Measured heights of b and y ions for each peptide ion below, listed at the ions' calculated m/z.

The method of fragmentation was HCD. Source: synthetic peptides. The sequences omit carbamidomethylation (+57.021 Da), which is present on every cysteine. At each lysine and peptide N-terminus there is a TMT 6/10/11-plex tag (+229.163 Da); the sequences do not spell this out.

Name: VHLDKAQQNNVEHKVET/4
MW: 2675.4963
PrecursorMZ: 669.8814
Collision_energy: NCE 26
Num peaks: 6
536.3071 100 b10+++
569.3298 100 b11+++
612.3441 50 b12+++
658.0303 50 b13+++
661.7056 50 y13+++
842.4933 50 y5+

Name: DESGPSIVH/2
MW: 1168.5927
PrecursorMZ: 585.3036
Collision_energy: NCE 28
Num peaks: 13
156.0768 100 y1+
255.1452 29 y2+
345.1971 3 b1+
368.2292 2 y3+
474.2397 4 b2+
552.3140 1 y5+
561.2718 4 b3+
618.2932 10 b4+
696.3675 1 y7+
715.3460 1 b5+
802.3781 33 b6+
915.4621 65 b7+
1014.5305 93 b8+

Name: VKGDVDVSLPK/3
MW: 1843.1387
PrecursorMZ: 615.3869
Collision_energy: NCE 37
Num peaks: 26
237.1679 7 y2++
293.7099 2 y3++
329.2386 11 b1+
337.2259 2 y4++
343.7519 3 b2++
372.2626 2 b3++
376.2757 35 y1+
429.7761 80 b4++
473.3285 100 y2+
479.3103 5 b5++
536.8238 99 b6++
586.3580 16 b7++
629.8740 44 b8++
673.4446 20 y4+
686.4160 13 b9++
734.9424 1 b10++
758.4610 5 y10++
772.5130 15 y5+
858.5449 4 b4+
887.5400 8 y6+
986.6083 12 y7+
1072.6403 32 b6+
1101.6353 2 y8+
1171.7087 2 b7+
1258.7407 6 b8+
1371.8248 5 b9+

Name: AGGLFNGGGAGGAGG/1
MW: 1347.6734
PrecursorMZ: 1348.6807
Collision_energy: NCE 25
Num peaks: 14
301.2073 27 b1+
528.3343 63 b4+
560.2423 17 y9+
675.4027 57 b5+
789.4457 84 b6+
846.4671 50 b7+
903.4886 51 b8+
960.5101 34 b9+
1031.5471 100 b10+
1048.4806 33 y14+
1088.5686 32 b11+
1145.5901 36 b12+
1216.6272 80 b13+
1273.6487 59 b14+

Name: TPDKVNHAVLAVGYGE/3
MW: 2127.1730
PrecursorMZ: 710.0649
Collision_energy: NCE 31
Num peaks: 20
148.0604 17 y1+
205.0819 46 y2+
331.2179 10 b1+
368.1452 19 y3+
425.1667 10 y4+
450.7814 2 b4++
500.3156 6 b5++
524.2351 13 y5+
543.2976 10 b3+
557.3370 21 b6++
595.2722 4 y6+
625.8665 40 b7++
661.3851 92 b8++
708.3563 4 y7+
710.9193 100 b9++
767.4613 81 b10++
802.9799 87 b11++
852.5141 21 b12++
881.0248 42 b13++
991.0672 2 b15++

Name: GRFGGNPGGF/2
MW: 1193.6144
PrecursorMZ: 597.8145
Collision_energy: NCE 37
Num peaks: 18
166.0863 26 y1+
223.1077 16 y2+
280.1292 10 y3+
287.1917 3 b1+
352.7057 10 b5++
377.1819 79 y4+
409.7272 66 b6++
443.2928 6 b2+
458.2535 32 b7++
486.7643 69 b8++
515.2750 44 b9++
590.3612 3 b3+
647.3827 5 b4+
704.4041 27 b5+
818.4471 100 b6+
915.4998 3 b7+
972.5213 10 b8+
1029.5427 11 b9+

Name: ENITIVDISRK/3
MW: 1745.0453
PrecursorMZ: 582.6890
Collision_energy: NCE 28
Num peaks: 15
310.2081 2 y3++
359.2128 5 b1+
366.7501 100 y4++
376.2757 10 y1+
424.2636 2 y5++
473.2557 3 b2+
580.8636 5 y8++
586.3398 5 b3+
637.4057 4 y9++
685.8957 6 b10++
687.3875 7 b4+
694.4271 11 y10++
800.4716 6 b5+
899.5400 3 b6+
1014.5669 22 b7+

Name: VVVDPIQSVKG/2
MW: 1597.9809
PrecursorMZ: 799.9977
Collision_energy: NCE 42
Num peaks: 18
329.2386 100 b1+
428.3070 74 b2+
433.2972 37 y2+
527.3754 25 b3+
532.3656 14 y3+
619.3976 25 y4+
642.4024 89 b4+
739.4551 7 b5+
747.4562 16 y5+
762.4817 2 b10++
852.5392 6 b6+
860.5403 3 y6+
957.5930 37 y7+
980.5978 3 b7+
1067.6299 4 b8+
1072.6200 6 y8+
1171.6884 3 y9+
1270.7568 3 y10+

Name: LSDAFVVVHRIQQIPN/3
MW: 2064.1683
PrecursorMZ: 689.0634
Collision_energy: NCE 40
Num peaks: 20
133.0608 9 y1+
230.1135 87 y2+
343.1976 3 y3+
343.2543 19 b1+
430.2863 6 b2+
545.3132 62 b3+
599.3451 3 b9++
616.3503 70 b4+
677.3956 23 b10++
725.4199 4 y12++
733.9377 12 b11++
763.4188 100 b5+
797.9670 40 b12++
861.9963 38 b13++
862.4872 82 b6+
961.5556 22 b7+
1005.5588 7 y8+
1060.6240 8 b8+
1104.6272 6 y9+
1203.6957 4 y10+

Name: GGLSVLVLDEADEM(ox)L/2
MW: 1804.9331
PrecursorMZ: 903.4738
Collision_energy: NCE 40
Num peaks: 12
132.1019 4 y1+
279.1373 18 y2+
287.1917 4 b1+
344.2131 7 b2+
457.2972 17 b3+
544.3292 57 b4+
643.3976 100 b5+
756.4817 93 b6+
855.5501 44 b7+
968.6342 8 b8+
1083.6611 16 b9+
1212.7037 4 b10+

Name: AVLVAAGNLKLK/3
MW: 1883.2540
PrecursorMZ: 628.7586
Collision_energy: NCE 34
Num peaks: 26
301.2073 72 b1+
376.2757 53 y1+
400.2757 77 b2+
423.8125 26 y3++
480.3545 26 y4++
489.3598 51 y2+
513.3598 65 b3+
537.3760 23 y5++
565.8867 46 y6++
601.4053 42 y7++
612.4282 64 b4+
636.9238 100 y8++
683.4653 41 b5+
686.4580 78 y9++
698.4580 61 b10++
743.0001 90 y10++
754.5024 22 b6+
755.0001 33 b11++
792.5343 61 y11++
811.5239 14 b7+
846.6177 14 y3+
925.5668 14 b8+
1038.6509 6 b9+
1130.7661 10 y6+
1201.8032 5 y7+
1272.8403 6 y8+

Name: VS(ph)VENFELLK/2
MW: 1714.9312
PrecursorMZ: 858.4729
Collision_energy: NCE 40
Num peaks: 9
329.2386 42 b1+
376.2757 100 y1+
489.3598 35 y2+
602.4438 23 y3+
731.4865 11 y4+
878.5549 16 y5+
992.5978 18 y6+
1121.6404 10 y7+
1220.7089 11 y8+

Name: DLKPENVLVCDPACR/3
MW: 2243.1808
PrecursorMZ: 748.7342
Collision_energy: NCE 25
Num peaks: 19
175.1190 3 y1+
345.1971 2 b1+
408.2732 6 b3++
503.2395 63 y4+
521.3209 5 b5++
578.3423 5 b6++
627.8765 11 b7++
684.4186 12 b8++
733.9528 11 b9++
778.2971 4 y6+
813.9681 3 b10++
871.4816 100 b11++
877.3655 4 y7+
950.5027 3 y14++
955.5265 2 b13++
990.4495 4 y8+
1035.5419 2 b14++
1203.5609 1 y10+
1429.6562 2 y12+